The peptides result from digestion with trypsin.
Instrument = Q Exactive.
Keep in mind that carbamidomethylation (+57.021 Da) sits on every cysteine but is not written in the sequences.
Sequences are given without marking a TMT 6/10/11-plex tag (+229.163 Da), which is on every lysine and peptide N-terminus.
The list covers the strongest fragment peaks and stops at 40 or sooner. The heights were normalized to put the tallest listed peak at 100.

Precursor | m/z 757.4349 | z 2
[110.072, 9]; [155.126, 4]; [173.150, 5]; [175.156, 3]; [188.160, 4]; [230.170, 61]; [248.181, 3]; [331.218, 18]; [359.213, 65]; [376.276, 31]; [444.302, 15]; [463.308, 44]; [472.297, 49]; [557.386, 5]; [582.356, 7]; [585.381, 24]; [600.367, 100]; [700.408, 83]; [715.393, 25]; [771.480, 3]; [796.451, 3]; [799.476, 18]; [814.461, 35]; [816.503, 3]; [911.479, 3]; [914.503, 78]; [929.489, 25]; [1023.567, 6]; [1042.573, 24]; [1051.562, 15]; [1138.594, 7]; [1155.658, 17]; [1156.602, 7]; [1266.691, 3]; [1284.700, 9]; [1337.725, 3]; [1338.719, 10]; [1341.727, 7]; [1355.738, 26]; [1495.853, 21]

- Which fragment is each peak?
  {"y3": 600.37, "b4": 700.41, "b6": 914.50, "b1": 359.21, "intact tag": 230.17, "b2": 472.30, "y2": 463.31, "y5": 814.46, "y1": 376.28, "y6": 929.49, "y4": 715.39, "y7": 1042.57, "b3": 585.38, "a1": 331.22, "b5": 799.48, "y8": 1155.66, "a2": 444.30, "b7": 1051.56, "immonium H": 110.07, "y3-H2O": 582.36, "b8": 1138.59, "a7": 1023.57, "a3": 557.39, "y5-H2O": 796.45, "y6-H2O": 911.48, "a5": 771.48}

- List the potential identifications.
  EIIDVDHSK (0.99)

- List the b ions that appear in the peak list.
  b1, b2, b3, b4, b5, b6, b7 and b8.

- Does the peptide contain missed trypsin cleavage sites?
  Missed sites: 0.